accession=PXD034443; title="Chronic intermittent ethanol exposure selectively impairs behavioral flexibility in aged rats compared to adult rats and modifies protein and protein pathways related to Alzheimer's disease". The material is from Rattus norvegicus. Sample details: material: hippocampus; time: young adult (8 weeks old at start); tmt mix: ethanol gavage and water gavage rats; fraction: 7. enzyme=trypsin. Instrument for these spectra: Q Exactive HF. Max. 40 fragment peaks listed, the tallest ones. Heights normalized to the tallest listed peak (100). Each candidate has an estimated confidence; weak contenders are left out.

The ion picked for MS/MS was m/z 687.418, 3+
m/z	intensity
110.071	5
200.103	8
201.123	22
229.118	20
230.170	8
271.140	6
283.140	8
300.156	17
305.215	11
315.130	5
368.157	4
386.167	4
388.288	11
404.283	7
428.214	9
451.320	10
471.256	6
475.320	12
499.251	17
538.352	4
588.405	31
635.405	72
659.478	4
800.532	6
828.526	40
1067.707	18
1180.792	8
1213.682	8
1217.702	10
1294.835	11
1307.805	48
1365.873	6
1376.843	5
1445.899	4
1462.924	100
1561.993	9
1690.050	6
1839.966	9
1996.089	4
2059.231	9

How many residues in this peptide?
The peptide has 15 residues.

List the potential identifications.
#1 DLAAGAVPANLK[TMTpro]PSK[TMTpro] (prob. 99%)

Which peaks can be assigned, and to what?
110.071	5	unknown
200.103	8	int(AAG)
201.123	22	a2+
229.118	20	b2+
230.170	8	unknown
271.140	6	int(AAGA)
283.140	8	int(PAN)
300.156	17	b3+
305.215	11	cleaved tag
315.130	5	unknown
368.157	4	unknown
386.167	4	unknown
388.288	11	unknown
404.283	7	unknown
428.214	9	b5+
451.320	10	y1+
471.256	6	a6+
475.320	12	unknown
499.251	17	b6+
538.352	4	y2+
588.405	31	unknown
635.405	72	y3+
659.478	4	unknown
800.532	6	unknown
828.526	40	int(PANLK[TMTpro])
1067.707	18	y4+
1180.792	8	y5+
1213.682	8	unknown
1217.702	10	unknown
1294.835	11	y6+
1307.805	48	unknown
1365.873	6	y7+
1376.843	5	unknown
1445.899	4	y8-NH3+
1462.924	100	y8+
1561.993	9	y9+
1690.050	6	y11+
1839.966	9	unknown
1996.089	4	unknown
2059.231	9	unknown

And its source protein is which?
Microtubule-associated protein 1A (Map1a, P34926), residues 298 to 312 (shared; other genes: 2).

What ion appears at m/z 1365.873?
m/z 1365.873, ion y7+, the last 7 residues (ANLKPSK), charge 1+.